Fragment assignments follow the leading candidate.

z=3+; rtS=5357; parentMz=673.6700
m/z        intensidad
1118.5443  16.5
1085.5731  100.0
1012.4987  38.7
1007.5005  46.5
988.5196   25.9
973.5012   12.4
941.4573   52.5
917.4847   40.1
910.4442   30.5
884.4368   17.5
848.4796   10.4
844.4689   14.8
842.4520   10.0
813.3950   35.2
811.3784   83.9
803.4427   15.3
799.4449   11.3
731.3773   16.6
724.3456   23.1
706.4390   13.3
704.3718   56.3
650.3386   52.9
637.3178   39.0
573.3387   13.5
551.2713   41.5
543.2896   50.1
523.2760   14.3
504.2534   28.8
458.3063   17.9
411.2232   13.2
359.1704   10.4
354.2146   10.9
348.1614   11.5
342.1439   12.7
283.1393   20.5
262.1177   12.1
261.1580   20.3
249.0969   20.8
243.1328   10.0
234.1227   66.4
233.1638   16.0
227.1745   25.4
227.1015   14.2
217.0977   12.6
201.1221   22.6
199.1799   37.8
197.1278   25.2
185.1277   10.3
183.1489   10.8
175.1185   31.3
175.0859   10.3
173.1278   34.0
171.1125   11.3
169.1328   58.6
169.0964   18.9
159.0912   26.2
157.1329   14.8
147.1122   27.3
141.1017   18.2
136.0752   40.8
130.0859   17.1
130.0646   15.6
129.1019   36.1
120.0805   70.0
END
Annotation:
a1: 129.1019
y1-NH3: 130.0859
immonium Y: 136.0752
y1: 147.1122
immonium W: 159.0912
y3: 411.2232
y9++: 504.2534
a4: 523.2760
b4: 551.2713
y5: 637.3178
b5: 650.3386
y6: 724.3456
y7: 811.3784
b6: 813.3950
b7: 884.4368
y8: 910.4442
b8: 941.4573
y9: 1007.5005
b9: 1012.4987
y11-NH3: 1118.5443
Putative peptide: [Carbamyl]-LWAHVYAGAPVSSPEYTK (confidence 99%)
Modified residues: carbamylation on the N-terminus | Formula: C94H135N23O27 | Mass error: -0.8 ppm | Intensity explained: 39% | Stretches of unproven order: L1-H4, P14-E15, Y16-T17

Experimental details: The analysed material came from Homo sapiens. Protease for the digest: trypsin. Ions fragmented via HCD.